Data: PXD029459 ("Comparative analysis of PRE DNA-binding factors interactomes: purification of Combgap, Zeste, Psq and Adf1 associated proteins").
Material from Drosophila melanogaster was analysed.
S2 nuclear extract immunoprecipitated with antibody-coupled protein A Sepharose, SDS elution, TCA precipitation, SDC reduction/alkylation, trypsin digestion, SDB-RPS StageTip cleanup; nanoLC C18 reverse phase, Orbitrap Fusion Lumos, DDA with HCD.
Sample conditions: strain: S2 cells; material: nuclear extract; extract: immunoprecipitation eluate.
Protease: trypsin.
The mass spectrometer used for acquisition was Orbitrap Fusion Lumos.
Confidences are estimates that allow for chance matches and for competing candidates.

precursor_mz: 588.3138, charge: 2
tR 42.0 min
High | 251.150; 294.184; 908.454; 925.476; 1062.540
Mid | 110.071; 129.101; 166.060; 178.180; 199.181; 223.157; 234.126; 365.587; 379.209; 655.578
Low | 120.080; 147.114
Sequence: LHQLFQDFK, 99%
PTMs: none
Chemical formula: C56H82N14O14
Calculated mass: 1174.6135 Da
Bonds covered: 5 of 8
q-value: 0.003
Protein's organism: Drosophila melanogaster
Precursor neutral mass: 1174.613 Da
Identified fragments: 925.476: y7, 1062.540: y8, 251.150: b2, 908.454: y7-NH3, 294.184: y2, 379.209: b3, 223.157: a2, 110.071: immonium H, 147.114: y1, 120.080: immonium F